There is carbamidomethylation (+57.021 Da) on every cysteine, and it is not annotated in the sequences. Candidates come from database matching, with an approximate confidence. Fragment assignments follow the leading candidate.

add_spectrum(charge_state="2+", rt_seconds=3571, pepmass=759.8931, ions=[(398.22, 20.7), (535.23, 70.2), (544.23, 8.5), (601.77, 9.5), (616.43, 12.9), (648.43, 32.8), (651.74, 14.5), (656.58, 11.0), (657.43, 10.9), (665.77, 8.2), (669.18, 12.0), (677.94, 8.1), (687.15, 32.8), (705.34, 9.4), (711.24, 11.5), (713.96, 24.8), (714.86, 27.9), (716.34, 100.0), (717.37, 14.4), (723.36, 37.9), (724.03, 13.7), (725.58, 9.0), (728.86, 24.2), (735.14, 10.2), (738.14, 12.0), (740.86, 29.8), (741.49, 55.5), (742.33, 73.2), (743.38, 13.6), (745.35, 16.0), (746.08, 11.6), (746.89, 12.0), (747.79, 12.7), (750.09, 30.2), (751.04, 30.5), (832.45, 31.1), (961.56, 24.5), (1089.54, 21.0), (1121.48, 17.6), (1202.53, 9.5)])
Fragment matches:
y3: 398.22
y4: 535.23
y10^2: 601.77
y5: 648.43
y11^2: 665.77
b6-H2O: 669.18
b6: 687.15
precursor-H2O^2: 751.04
y7: 832.45
y8: 961.56
y9: 1089.54
b10: 1121.48
y10: 1202.53
Shortlist:
* TSQLQEALLHCGR(+6.02): secure
PTMs: a heavy SILAC label on R13
Mass error: +0.0 ppm
Intensity explained: 34%
Bonds covered: 8 of 12
Source protein: Dystonin (Dst, Q91ZU6)
Location: 5315-5327
Taxon: Mus musculus
Neutral mass: 1517.772 Da
Residues the ladder does not order: T1-S2, A7-L8, C11-R13

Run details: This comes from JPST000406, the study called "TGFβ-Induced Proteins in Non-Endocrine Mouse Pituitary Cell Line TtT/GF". Sample from Mus musculus. Experimental condition: strain: TtT/GF; material: cultured cells; silac mix: vehicle (light) and SB431542 TGFβ receptor I inhibitor (heavy); fraction: fraction 14. The enzyme used for digestion was trypsin. The spectra were recorded on LTQ Orbitrap. The fragment scans are low resolution (about ±0.5 m/z).